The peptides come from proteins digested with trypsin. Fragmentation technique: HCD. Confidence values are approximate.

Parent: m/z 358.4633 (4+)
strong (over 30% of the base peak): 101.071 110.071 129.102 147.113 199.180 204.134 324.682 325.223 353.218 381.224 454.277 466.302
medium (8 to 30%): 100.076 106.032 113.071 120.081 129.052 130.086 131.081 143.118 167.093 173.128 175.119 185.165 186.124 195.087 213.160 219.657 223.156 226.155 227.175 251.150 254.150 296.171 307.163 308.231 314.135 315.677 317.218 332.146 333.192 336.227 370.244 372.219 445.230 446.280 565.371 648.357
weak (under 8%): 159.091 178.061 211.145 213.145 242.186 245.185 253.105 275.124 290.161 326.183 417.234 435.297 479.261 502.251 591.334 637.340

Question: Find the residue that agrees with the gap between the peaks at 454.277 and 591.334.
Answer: The gap comes to 137.057. The residue that fits is histidine (H), residue mass 137.059.

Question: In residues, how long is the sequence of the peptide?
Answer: It contains 13 residues.

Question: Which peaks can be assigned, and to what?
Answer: 147.113 = y1 +K; 204.134 = y2 +G; 317.218 = y3 +L; 454.277 = y4 +H; 591.334 = y5 +H; 296.171 = y5^2+; 648.357 = y6 +G; 324.682 = y6^2+; 381.224 = y7^2+ +L; 129.102 = y1-H2O; 130.086 = y1-NH3; 186.124 = y2-H2O; 332.146 = int GHH; 445.230 = int LGHH; 110.071 = imm H

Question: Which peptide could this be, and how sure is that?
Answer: NMIVIVLGHHLGK
Reliability: very strong, 99%
Other possibilities: nothing close

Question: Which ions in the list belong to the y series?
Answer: y1, y2, y3, y4, y5, y6 and y7.

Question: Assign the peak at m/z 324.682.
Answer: It is y6^2+ at m/z 324.682: the last 6 residues (GHHLGK), charge 2+.

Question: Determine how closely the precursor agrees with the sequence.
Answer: We calculate m/z 358.4630, so the error is +0.9 ppm.